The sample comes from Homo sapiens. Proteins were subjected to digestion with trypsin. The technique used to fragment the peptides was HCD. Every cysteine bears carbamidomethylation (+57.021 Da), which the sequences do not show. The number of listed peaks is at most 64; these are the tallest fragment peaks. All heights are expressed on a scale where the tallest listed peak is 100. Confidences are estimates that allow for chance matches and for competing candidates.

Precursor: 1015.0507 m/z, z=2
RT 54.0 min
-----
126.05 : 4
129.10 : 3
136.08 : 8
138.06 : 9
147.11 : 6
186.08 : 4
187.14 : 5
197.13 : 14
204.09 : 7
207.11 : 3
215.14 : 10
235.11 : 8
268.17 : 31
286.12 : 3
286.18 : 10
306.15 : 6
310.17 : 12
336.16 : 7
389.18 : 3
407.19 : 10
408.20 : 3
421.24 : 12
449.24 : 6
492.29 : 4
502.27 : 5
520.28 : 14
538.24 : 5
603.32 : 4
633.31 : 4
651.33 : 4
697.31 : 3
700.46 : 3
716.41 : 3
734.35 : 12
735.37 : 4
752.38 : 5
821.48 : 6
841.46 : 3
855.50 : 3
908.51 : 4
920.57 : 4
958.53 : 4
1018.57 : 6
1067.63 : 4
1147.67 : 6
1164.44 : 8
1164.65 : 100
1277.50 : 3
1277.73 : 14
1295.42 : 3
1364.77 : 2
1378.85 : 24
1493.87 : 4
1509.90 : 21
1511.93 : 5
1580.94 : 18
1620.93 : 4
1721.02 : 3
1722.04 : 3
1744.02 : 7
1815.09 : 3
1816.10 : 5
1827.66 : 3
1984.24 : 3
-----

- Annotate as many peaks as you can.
  y1+ +K (147.11); y2+ +Y (310.17); y9+ (1164.65); y10+ +I (1277.73); b2+ +LT (215.14); b3+ +A (286.18); b4+ +Y (449.24); b5+ +A (520.28); y1-H2O+ (129.10); b2-H2O+ (197.13); b3-H2O+ (268.17); b5-H2O+ (502.27); b6-H2O+ (633.31); b7-H2O+ (734.35); a2+ (187.14); a4+ (421.24); AY-CO internal (207.11); AY internal (235.11); TAY internal (336.16); TAYA internal (407.19); imm Y (136.08)

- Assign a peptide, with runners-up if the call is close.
  LTAYAMTIPFVRQQVYK
Conf.: 99%

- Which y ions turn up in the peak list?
  y1, y2, y9 and y10.

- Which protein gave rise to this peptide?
  Trifunctional enzyme subunit alpha, mitochondrial (HADHA, P40939), residues 268 to 284.